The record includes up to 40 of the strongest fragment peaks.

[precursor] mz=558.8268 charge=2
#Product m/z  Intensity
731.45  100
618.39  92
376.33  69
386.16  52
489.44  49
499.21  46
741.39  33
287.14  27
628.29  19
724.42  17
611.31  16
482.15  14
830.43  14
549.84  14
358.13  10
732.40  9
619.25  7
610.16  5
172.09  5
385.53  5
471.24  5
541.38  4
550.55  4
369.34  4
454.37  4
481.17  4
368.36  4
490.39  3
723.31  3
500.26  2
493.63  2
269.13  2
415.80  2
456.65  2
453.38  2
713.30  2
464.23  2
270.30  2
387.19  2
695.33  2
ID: NGDVIELK[+229.1629] - 0.99
Mods: a TMT 6/10/11-plex tag on K8; Molecular formula: C46[13C]4H86N11[15N]O16; Calculated monoisotopic mass: 1115.6389 Da; Error: +0.1 ppm; Bonds covered: 6 of 7; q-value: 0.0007; Residues whose order the peaks leave open: N1-G2
Peak labels: [(376.33, "y_1"), (489.44, "y_2"), (618.39, "y_3"), (731.45, "y_4"), (830.43, "y_5"), (415.80, "y_5^2"), (172.09, "b_2"), (287.14, "b_3"), (386.16, "b_4"), (499.21, "b_5"), (628.29, "b_6"), (741.39, "b_7"), (269.13, "b_3-18"), (481.17, "b_5-18"), (482.15, "b_5-17"), (611.31, "b_6-17"), (723.31, "b_7-18"), (724.42, "b_7-17"), (358.13, "a_4 or y_1-18"), (549.84, "precursor-18^2"), (387.19, "b_4 13C"), (490.39, "y_2 13C"), (500.26, "b_5 13C"), (619.25, "y_3 13C"), (732.40, "y_4 13C")]

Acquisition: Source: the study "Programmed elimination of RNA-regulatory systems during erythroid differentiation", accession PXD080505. Species listed for the study: Homo sapiens and Mus musculus. Proteolysis: trypsin. MS2 fragmentation method: CID. Fragment masses are of low resolution, good to about 0.5 m/z.